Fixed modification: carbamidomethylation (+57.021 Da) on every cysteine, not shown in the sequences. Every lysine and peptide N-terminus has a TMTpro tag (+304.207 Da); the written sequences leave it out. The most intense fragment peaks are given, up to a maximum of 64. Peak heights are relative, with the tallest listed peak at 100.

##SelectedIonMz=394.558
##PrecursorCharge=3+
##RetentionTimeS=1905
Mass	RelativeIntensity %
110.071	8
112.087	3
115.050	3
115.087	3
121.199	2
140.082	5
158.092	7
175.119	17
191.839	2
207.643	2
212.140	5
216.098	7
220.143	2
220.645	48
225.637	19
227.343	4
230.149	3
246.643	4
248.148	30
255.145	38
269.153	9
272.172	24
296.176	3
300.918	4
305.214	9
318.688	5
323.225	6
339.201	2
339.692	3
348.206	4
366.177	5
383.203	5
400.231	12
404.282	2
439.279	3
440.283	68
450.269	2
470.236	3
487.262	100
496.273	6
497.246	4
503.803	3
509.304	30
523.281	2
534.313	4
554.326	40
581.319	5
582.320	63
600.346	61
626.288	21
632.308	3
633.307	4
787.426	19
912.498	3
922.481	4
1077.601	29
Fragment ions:
ion	m/z
y1 +R	175.119
y2 +P	272.172
y3 +Q	400.231
y4 +S	487.262
y5 +L	600.346
b2 +NY	582.320
y1-NH3	158.092
y2-NH3	255.145
y3-NH3	383.203
y4-NH3	470.236
a2	554.326
int SQ	216.098
immonium R-NH3	112.087
intact tag	305.214
Leading candidate: NYLSQPR - secure, 99%
PTMs: only the fixed ones
Elemental formula: C46[13C]7H85N13[15N]2O15
Monoisotopic mass: 1180.6525 Da
Bond coverage: 5 of 6
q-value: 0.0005
Protein match: V-type proton ATPase subunit B, brain isoform (Atp6v1b2, P62815)
Species: Rattus norvegicus
Order taken from the database: N1-Y2

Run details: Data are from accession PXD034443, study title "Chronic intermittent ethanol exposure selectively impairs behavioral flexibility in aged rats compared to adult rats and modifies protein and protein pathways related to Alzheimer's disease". Sample from Rattus norvegicus. The protein sample was treated with trypsin for digestion. The data come from Q Exactive HF.